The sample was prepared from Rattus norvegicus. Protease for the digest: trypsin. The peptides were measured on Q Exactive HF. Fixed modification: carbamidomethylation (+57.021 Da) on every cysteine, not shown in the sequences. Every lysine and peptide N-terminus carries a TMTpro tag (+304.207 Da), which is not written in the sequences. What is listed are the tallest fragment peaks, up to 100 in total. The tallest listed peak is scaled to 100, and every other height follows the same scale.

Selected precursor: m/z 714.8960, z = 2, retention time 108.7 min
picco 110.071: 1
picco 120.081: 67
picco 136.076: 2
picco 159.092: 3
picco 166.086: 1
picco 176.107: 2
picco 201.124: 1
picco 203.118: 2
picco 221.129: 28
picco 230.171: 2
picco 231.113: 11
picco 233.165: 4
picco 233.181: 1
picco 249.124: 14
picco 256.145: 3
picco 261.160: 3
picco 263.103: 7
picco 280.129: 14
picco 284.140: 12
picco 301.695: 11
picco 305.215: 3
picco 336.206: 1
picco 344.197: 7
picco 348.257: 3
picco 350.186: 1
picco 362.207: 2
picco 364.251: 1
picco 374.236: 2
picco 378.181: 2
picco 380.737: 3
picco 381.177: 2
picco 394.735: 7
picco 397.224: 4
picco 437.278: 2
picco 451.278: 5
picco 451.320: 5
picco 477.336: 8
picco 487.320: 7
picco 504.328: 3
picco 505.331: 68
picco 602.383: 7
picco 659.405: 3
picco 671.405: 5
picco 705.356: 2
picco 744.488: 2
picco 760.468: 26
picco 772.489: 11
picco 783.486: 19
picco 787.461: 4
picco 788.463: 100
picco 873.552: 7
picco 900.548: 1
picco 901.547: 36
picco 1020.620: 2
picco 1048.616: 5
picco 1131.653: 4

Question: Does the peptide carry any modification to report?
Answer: No.

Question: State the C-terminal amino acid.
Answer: Asparagine, i.e. N.

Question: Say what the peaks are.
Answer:
ion	m/z
y2	280.129
y3	381.177
b2	505.331
b3	602.383
b4	788.463
b5	901.547
b6	1048.616
y2-NH3	263.103
b2-H2O	487.320
b7-H2O	1131.653
a1	364.251
a2	477.336
a4	760.468
a5	873.552
a6	1020.620
int FT-CO	221.129
int FT-H2O	231.113
int LF-CO	233.165
int FT	249.124
int PW-CO	256.145
int LF	261.160
int PW	284.140
int LFT-H2O	344.197
int LFT	362.207
int LPW	397.224
F immonium	120.081
W immonium	159.092
cleaved tag	305.215

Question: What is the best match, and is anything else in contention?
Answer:
1) SLPWLFTFN	confident

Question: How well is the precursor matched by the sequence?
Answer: Compared with the calculated m/z (714.8960), the error amounts to 0.0 ppm.